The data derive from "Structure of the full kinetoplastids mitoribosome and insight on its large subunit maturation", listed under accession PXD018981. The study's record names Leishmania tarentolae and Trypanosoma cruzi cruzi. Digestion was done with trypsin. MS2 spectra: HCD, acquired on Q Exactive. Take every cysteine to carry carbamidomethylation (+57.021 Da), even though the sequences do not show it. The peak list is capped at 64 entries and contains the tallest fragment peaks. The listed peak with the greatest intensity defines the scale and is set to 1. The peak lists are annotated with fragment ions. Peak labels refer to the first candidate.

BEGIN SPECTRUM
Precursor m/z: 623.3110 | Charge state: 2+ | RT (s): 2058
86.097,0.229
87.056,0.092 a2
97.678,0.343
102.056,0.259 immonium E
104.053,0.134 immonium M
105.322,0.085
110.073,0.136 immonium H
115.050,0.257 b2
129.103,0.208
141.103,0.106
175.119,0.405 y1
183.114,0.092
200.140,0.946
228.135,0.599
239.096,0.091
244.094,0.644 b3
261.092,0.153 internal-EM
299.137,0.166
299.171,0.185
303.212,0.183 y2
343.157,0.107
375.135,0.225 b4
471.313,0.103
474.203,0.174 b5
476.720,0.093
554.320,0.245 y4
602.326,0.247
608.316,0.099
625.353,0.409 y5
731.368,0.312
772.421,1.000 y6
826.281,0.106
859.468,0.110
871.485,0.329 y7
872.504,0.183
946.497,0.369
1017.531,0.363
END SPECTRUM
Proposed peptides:
1) GGEMVFANHKR | 0.99
Calculated monoisotopic mass: 1244.6084 Da; Explained intensity: 47%; Bond coverage: 8 of 10; Source protein: Uncharacterized protein (LtaPh_2205300, A0A640KGD8); Position in protein: 837-847; Species: Leishmania tarentolae; Measured neutral mass: 1244.607 Da; Residues the ladder does not order: N8-H9
Further peaks fit a co-eluting peptide: NIASKEAEVQR/2 at m/z 622.83, with b2 228.135, b3 299.171, y5 602.326, y6 731.368, y7 859.468, y8 946.497, y9 1017.531